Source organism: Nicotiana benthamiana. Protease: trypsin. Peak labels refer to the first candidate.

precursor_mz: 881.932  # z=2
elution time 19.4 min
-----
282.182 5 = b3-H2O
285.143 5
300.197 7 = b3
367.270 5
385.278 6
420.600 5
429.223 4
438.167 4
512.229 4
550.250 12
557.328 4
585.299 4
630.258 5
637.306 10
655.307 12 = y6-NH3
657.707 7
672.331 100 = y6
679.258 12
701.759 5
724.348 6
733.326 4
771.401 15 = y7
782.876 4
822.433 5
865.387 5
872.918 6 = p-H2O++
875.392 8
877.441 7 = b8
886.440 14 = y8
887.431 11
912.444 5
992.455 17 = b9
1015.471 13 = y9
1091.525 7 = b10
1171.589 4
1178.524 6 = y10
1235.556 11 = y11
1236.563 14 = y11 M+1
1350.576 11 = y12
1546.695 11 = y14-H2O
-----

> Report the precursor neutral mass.
The neutral mass is 1761.849 Da, from (m/z − 1.00728) × 2.

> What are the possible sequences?
VVTIDGYEDVPANNEK
ID confidence: 99%
Lower-ranked matches: none found

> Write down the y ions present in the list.
y6, y7, y8, y9, y10, y11 and y12.

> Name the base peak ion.
m/z 672.331 is identified as y6, representing the last 6 residues (PANNEK), charge 1+.

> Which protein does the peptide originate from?
Actinidain (LOC104220565, A0A1U7W549, Nicotiana sylvestris), residues 247 to 262 (shared; other genes: 2).

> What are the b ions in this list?
b3, b8, b9 and b10.